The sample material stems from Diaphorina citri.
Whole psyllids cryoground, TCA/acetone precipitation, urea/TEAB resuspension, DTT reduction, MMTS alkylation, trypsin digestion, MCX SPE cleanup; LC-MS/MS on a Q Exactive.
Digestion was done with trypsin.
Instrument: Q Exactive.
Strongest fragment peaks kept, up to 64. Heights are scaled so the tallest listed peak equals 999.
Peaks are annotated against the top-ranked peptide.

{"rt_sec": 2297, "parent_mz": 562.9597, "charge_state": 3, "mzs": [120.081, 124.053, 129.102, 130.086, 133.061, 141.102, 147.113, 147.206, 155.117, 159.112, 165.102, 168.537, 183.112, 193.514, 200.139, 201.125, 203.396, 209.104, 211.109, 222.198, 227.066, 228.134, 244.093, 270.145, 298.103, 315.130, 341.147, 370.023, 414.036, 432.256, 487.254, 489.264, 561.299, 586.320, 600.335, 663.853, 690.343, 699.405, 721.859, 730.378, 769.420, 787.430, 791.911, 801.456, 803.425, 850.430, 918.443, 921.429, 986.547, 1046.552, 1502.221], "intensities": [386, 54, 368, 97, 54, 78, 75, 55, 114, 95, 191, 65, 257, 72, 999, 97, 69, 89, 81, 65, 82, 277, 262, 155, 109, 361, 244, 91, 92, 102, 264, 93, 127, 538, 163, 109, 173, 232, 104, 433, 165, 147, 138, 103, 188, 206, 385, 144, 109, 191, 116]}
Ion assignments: [(147.113, "y1+ +K"), (432.256, "y3+ +RE"), (561.299, "y4+ +E"), (690.343, "y5+ +E"), (803.425, "y6+ +L"), (1046.552, "y8+ +KD"), (730.378, "y12++"), (487.254, "y12+++"), (228.134, "b2+ +NL"), (769.420, "b7+"), (129.102, "y1-H2O+"), (130.086, "y1-NH3+"), (663.853, "y11-H2O++"), (721.859, "y12-NH3++"), (211.109, "b2-NH3+"), (200.139, "a2+"), (315.130, "int. DQA")]
Sequence: NLDQAVKDLEEREK, very high
Modifications: none
Theoretical neutral mass: 1685.8584 Da
Precursor mass error: -0.7 ppm
Intensity explained: 44%
Cleavages seen: 8 of 13
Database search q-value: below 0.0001
Source protein: Tropomyosin-1 isoform X1 (LOC103507752, A0A1S4EA30)
Residues: 63-76
Species: Diaphorina citri
Observed mass: 1685.857 Da
Order not fixed by the main ion series: N1-L2, D3-V6, R12-E13